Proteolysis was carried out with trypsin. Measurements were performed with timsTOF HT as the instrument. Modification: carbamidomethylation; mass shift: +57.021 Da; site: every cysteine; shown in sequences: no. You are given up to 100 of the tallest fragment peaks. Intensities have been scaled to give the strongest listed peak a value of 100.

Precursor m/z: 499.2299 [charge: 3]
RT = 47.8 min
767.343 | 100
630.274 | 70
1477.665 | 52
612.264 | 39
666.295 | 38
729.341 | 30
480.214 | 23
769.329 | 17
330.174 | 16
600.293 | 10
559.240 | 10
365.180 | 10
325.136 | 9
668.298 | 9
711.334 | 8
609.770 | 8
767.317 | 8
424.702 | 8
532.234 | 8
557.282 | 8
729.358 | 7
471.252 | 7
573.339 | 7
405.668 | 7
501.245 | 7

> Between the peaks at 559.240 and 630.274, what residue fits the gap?
Measured gap 71.034 versus residue mass 71.037: a match to alanine (A).

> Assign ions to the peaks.
ion	m/z
y6	767.343
b6	630.274
b6-H2O	612.264
y5	666.295
b7	729.341
y4	480.214
b5	559.240
y5-NH3^2+	325.136
b7-H2O	711.334
b11^2+	609.770
y7-H2O^2+	424.702

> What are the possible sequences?
DGKEEAVTWDSMK, probability 0.99